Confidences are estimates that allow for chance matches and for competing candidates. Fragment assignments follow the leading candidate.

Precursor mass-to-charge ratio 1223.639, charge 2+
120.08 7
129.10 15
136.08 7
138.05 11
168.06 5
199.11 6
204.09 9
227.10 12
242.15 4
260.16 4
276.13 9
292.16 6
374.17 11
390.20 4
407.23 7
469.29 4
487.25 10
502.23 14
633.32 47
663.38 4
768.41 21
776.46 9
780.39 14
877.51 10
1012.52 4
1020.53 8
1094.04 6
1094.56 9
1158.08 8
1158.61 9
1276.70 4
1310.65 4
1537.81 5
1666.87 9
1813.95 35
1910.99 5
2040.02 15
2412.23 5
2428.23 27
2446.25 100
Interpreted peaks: 260.16 [y2+], 407.23 [y3+], 633.32 [y5+], 780.39 [y6+], 663.38 [b6+], 776.46 [b7+], 877.51 [b8+], 1537.81 [b14+], 1666.87 [b15+], 1813.95 [b16+], 1910.99 [b17+], 2040.02 [b18+], 1020.53 [b18++], 1094.04 [b19++], 1158.08 [b20++], 242.15 [y2-H2O+], 390.20 [y3-NH3+], 2446.25 [precursor+], 199.11 [int(PE-CO)], 227.10 [int(PE)], 276.13 [int(FQ)], 292.16 [int(YK)], 374.17 [int(EFP)], 502.23 [int(PEFQ)], 120.08 [immonium F], 136.08 [immonium Y]
Possible identities:
#1 SGVYKKLTGKDVNFEFPEFQL - 99%
Formula: C115H172N26O33
Bond coverage: 10 of 20
Protein's organism: Mus musculus

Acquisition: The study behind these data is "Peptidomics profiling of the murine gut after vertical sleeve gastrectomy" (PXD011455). The sample was prepared from Mus musculus. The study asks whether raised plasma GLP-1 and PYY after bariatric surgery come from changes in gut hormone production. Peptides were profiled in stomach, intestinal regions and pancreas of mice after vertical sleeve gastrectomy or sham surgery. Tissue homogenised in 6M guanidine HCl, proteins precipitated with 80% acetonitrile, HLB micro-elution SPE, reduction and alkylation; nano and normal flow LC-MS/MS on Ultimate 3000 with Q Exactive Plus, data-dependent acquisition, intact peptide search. Experimental condition: extract: 80% acetonitrile supernatant, HLB solid phase extraction, reduced and alkylated peptides. A protease was not used on the sample before the peptides were measured.